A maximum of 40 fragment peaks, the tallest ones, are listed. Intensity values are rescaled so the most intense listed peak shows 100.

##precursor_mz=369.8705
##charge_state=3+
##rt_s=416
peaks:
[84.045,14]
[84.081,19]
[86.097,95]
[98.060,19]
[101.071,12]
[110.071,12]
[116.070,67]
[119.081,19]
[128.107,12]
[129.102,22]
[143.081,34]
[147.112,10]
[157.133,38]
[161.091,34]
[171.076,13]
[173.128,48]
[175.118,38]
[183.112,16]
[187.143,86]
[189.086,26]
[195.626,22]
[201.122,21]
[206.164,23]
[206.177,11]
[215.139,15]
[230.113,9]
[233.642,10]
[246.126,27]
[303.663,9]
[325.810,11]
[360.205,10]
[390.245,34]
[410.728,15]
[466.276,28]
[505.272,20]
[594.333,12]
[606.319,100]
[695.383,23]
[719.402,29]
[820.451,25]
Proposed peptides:
1. STVTITDSKR [confident, 99%]
Mods: none
Formula: C45H82N14O18
Theoretical neutral mass: 1106.5932 Da
Error: -3.1 ppm
Explained intensity: 62%
Bonds covered: 7 of 9
Protein: Titin (Ttn, A2ASS6)
Location: 15535-15544
Stretches of unproven order: S1-T2, S8-K9
Explained peaks:
| m/z | ion |
|---|---|
| 84.081 | immonium K-NH3 |
| 86.097 | immonium L/I |
| 161.091 | a2+ |
| 171.076 | b2-H2O+ |
| 173.128 | int. TV-CO |
| 175.118 | y1+ |
| 183.112 | int. TV-H2O |
| 187.143 | int. TI-CO |
| 189.086 | b2+ |
| 195.626 | y3++ |
| 201.122 | int. TV |
| 215.139 | int. TI |
| 303.663 | y5++ |
| 360.205 | y6++ |
| 390.245 | y3+ |
| 410.728 | y7++ |
| 505.272 | y4+ |
| 606.319 | y5+ |
| 719.402 | y6+ |
| 820.451 | y7+ |

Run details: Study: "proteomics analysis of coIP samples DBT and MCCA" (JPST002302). Sampled organism(s): Mus musculus. The sample was digested using trypsin. The peptide ions were fragmented by HCD; the mass spectrometer was Q Exactive.